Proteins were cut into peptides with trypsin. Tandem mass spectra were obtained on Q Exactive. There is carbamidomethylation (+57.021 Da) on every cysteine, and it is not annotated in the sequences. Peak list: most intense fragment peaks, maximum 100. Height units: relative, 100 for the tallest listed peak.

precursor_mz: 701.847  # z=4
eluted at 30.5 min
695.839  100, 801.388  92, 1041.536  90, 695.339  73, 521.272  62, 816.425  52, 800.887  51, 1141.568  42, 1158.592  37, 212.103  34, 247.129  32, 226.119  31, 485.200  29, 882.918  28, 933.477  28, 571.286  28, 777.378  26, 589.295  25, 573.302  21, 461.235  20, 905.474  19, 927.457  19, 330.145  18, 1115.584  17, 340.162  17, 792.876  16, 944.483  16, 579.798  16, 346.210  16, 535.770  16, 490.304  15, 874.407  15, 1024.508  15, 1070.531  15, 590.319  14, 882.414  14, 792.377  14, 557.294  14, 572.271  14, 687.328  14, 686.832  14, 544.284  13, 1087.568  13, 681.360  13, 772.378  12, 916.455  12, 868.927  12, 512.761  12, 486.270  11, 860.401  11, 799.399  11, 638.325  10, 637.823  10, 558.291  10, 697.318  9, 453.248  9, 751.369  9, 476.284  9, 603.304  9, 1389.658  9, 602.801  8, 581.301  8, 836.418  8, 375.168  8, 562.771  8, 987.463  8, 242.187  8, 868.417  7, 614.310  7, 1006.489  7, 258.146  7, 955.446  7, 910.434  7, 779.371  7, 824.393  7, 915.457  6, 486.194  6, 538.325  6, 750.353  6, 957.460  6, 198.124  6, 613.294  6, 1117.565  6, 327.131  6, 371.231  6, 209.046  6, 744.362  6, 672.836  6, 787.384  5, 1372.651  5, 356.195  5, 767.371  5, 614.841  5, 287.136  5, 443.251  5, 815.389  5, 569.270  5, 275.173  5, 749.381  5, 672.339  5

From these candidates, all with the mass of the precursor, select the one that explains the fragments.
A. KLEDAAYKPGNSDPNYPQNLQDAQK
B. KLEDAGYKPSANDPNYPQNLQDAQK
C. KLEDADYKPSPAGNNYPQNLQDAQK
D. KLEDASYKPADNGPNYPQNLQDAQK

KLEDAGYKPSANDPNYPQNLQDAQK, labeled B. Matching the b and y ions to the spectrum gives 17 for A, 20 for B, 16 for C and 16 for D.

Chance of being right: 99%
Fragment ions:
m/z 198.124: int(PQ-CO)
m/z 212.103: int(PN)
m/z 226.119: int(PQ)
m/z 242.187: b2
m/z 258.146: y2-NH3
m/z 275.173: y2
m/z 327.131: int(NDP)
m/z 340.162: int(PQN)
m/z 346.210: y3
m/z 356.195: int(QNL)
m/z 371.231: b3
m/z 375.168: int(PNY)
m/z 453.248: int(PQNL)
m/z 461.235: y4
m/z 485.200: int(PSAND)
m/z 512.761: y9-NH3²⁺
m/z 521.272: y9²⁺
m/z 557.294: b5
m/z 571.286: y5-H2O
m/z 572.271: y5-NH3
m/z 581.301: int(PQNLQ)
m/z 589.295: y5
m/z 602.801: y10²⁺
m/z 603.304: y10²⁺ 13C
m/z 614.310: b6
m/z 637.823: b12²⁺
m/z 638.325: b12²⁺ 13C
m/z 686.832: b13-NH3²⁺
m/z 687.328: b13-NH3²⁺ 13C
m/z 695.339: b13²⁺
m/z 695.839: b13²⁺ 13C
m/z 749.381: a7
m/z 777.378: b7
m/z 792.377: b15-NH3²⁺
m/z 792.876: b15-NH3²⁺ 13C
m/z 799.399: y7-NH3
m/z 800.887: b15²⁺
m/z 801.388: b15²⁺ 13C
m/z 816.425: y7
m/z 882.414: b16²⁺
m/z 882.918: b16²⁺ 13C
m/z 905.474: b8
m/z 927.457: y8-NH3
m/z 944.483: y8
m/z 1024.508: y9-NH3
m/z 1041.536: y9
m/z 1372.651: b13-NH3
m/z 1389.658: b13